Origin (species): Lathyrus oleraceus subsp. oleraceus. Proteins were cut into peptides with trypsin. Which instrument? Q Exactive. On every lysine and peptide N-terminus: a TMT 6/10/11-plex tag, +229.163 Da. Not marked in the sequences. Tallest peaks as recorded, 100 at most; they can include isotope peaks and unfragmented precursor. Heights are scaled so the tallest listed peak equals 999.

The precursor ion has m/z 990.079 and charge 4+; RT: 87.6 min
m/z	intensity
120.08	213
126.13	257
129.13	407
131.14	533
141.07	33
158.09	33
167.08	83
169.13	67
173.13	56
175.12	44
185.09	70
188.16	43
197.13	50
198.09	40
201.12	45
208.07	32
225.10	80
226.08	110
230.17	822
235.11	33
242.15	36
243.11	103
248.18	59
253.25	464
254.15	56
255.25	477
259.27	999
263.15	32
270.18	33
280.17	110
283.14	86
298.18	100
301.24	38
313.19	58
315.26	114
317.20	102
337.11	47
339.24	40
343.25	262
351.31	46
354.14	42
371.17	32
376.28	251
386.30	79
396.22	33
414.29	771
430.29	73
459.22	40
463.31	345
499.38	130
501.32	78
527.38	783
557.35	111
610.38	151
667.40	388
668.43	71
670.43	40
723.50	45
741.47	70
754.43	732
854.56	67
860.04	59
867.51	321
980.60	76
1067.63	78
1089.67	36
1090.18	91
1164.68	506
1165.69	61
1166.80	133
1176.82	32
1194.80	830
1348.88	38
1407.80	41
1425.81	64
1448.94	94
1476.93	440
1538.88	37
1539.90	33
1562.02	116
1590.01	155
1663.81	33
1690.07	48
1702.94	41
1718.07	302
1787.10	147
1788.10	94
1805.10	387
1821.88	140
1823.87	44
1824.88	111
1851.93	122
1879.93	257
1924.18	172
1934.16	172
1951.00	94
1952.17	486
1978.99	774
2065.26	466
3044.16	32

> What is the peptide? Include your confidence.
LAIPVNKPGQLQSFLLSGTQNQPSLLSGFSK 99%

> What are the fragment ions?
- imm F, 120.08
- reporter, 126.13
- reporter, 129.13
- reporter, 131.14
- int. PS-H2O, 167.08
- int. PV-CO, 169.13
- int. PS, 185.09
- int. PV, 197.13
- int. LS, 201.12
- cleaved tag, 230.17
- int. SF, 235.11
- int. QL, 242.15
- int. QN, 243.11
- int. PSL-H2O, 280.17
- int. PGQ, 283.14
- int. PSL, 298.18
- a1, 315.26
- b1, 343.25
- int. QNQ, 371.17
- y1, 376.28
- a2, 386.30
- int. PGQL, 396.22
- b2, 414.29
- y2, 463.31
- a3, 499.38
- b3, 527.38
- y3, 610.38
- y4, 667.40
- int. PVNK, 668.43
- b5, 723.50
- y5, 754.43
- y6, 867.51
- y7, 980.60
- y8, 1067.63
- b16^2, 1089.67
- b16^2 M+1, 1090.18
- y9, 1164.68
- y9 M+1, 1165.69
- a7, 1166.80
- b7, 1194.80
- b9, 1348.88
- a10, 1448.94
- b10, 1476.93
- a11, 1562.02
- b11, 1590.01
- a12, 1690.07
- b12, 1718.07
- b13-H2O, 1787.10
- b13-H2O M+1, 1788.10
- b13, 1805.10
- a14, 1924.18
- b14-H2O, 1934.16
- b14, 1952.17
- b15, 2065.26

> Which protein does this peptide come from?
Cupin type-1 domain-containing protein (KIW84_033460, A0A9D5B356, Pisum sativum), residues 145 to 175 (shared; other genes: 5).